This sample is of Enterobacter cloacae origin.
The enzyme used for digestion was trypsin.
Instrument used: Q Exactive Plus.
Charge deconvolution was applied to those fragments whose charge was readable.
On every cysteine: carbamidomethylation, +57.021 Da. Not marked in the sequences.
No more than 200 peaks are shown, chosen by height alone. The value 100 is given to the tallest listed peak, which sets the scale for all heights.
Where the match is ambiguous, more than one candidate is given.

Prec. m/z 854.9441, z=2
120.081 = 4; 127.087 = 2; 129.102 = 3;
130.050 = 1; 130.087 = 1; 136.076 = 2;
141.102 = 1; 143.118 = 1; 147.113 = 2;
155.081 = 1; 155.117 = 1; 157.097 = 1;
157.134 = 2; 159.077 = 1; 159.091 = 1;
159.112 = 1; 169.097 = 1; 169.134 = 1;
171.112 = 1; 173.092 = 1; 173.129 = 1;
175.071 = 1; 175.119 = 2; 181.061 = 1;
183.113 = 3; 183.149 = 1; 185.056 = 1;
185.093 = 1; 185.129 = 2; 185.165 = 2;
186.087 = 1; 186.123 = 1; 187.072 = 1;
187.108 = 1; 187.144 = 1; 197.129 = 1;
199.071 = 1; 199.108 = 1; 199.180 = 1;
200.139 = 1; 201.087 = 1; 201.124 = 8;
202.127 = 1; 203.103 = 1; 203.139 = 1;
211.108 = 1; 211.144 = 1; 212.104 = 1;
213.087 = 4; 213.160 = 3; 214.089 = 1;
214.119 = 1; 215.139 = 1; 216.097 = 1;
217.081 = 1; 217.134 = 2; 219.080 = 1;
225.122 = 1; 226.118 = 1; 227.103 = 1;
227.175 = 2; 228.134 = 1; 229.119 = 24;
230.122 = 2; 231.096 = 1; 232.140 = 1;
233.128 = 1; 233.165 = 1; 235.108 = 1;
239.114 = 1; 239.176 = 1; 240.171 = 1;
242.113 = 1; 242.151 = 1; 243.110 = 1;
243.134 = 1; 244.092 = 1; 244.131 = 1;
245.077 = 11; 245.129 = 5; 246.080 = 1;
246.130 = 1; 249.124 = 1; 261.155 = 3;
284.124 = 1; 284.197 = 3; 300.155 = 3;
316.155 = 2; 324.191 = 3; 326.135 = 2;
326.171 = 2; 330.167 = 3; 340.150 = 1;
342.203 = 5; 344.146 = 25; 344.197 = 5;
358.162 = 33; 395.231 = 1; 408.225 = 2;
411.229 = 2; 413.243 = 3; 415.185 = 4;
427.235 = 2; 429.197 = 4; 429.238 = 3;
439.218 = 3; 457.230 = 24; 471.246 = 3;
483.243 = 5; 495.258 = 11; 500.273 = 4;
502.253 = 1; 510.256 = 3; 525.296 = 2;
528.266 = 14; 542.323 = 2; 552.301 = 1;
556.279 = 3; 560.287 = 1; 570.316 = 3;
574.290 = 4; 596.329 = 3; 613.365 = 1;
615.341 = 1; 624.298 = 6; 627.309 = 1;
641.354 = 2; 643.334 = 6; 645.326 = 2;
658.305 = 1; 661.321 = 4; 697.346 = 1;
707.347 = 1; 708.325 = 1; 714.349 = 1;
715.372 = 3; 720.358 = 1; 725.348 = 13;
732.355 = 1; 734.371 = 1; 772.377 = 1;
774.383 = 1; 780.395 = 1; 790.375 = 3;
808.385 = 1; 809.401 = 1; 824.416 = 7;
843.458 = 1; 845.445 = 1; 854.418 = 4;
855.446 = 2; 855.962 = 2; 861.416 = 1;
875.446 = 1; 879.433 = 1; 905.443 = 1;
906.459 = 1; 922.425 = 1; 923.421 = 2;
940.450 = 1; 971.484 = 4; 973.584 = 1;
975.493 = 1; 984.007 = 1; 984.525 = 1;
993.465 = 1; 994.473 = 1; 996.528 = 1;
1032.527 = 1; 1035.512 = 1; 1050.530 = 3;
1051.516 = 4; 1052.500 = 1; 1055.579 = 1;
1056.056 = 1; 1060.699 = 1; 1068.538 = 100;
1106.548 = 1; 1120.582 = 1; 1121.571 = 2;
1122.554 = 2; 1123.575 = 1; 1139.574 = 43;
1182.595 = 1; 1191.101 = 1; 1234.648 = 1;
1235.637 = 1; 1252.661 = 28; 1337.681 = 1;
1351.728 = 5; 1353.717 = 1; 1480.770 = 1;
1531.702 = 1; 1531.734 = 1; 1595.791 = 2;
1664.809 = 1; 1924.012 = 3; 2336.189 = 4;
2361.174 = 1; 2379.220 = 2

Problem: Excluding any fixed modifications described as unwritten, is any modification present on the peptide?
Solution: No reportable modification.

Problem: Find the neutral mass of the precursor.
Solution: The neutral mass is 1707.874 Da, from (m/z − 1.00728) × 2.

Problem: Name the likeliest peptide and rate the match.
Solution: IDEVLAPFVTESFNK (high, 99%)

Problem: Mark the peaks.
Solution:
imm F: 120.081
y1-H2O: 129.102
y1-NH3: 130.087
int(AP-CO): 141.102
y1: 147.113
int(LA-CO): 157.134
int(AP): 169.097
int(LA): 185.129
int(VL-CO): 185.165
int(ES-H2O): 199.071
a2: 201.124
a2 isotope: 202.127
int(TE-CO): 203.103
b2-H2O: 211.108
int(TE-H2O): 213.087
int(VL): 213.160
int(TE-H2O) isotope: 214.089
int(ES): 217.081
int(PF-CO): 217.134
b2: 229.119
b2 isotope: 230.122
int(TE): 231.096
int(SF): 235.108
y2-NH3: 244.131
int(DE): 245.077
int(PF): 245.129
int(DE) isotope: 246.080
int(PF) isotope: 246.130
y2: 261.155
int(VLA): 284.197
int(EVL-H2O): 324.191
int(DEV-H2O): 326.135
a3: 330.167
b3-H2O: 340.150
int(EVL): 342.203
int(DEV): 344.146
int(PFV): 344.197
b3: 358.162
y3: 408.225
int(EVLA): 413.243
a4: 429.238
b4-H2O: 439.218
b4: 457.230
y4: 495.258
a5: 542.323
b5-H2O: 552.301
b5: 570.316
int(PFVTE): 574.290
y5: 624.298
b6: 641.354
int(PFVTES): 661.321
y6-NH3: 708.325
y6: 725.348
y7: 824.416
y8: 971.484
y9-H2O: 1050.530
y9-NH3: 1051.516
y9: 1068.538
y10-H2O: 1121.571
y10-NH3: 1122.554
y10: 1139.574
y11-H2O: 1234.648
y11-NH3: 1235.637
y11: 1252.661
y12: 1351.728
y13: 1480.770
y14: 1595.791

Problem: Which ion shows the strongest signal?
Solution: At m/z 1068.538 the ion is y9, which denotes the last 9 residues (PFVTESFNK), charge 1+.

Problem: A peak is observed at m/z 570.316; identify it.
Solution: At m/z 570.316 the ion is b5, which denotes the first 5 residues (IDEVL), charge 1+.

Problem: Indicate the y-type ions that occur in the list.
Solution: y1, y2, y3, y4, y5, y6, y7, y8, y9, y10, y11, y12, y13 and y14.

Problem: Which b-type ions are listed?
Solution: b2, b3, b4, b5 and b6.